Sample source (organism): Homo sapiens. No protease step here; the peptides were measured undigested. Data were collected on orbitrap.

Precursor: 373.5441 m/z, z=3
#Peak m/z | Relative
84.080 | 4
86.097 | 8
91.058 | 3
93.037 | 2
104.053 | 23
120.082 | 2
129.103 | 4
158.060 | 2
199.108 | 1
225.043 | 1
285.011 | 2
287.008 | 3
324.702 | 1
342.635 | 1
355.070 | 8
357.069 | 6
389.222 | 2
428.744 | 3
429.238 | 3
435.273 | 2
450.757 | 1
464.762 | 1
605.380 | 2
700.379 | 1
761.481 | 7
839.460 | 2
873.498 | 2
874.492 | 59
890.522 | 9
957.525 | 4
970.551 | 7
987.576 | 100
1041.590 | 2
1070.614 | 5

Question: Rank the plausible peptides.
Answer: MPERAVFRL - confident

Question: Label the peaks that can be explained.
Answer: Imm-L/I (86.097), Imm-M (104.053), Imm-F (120.082), y_3 (435.273), y_5 (605.380), internal PERAVF (700.379), y_6 (761.481), y_7-NH3 (873.498), y_7 (890.522), y_8-NH3 (970.551), y_8 (987.576)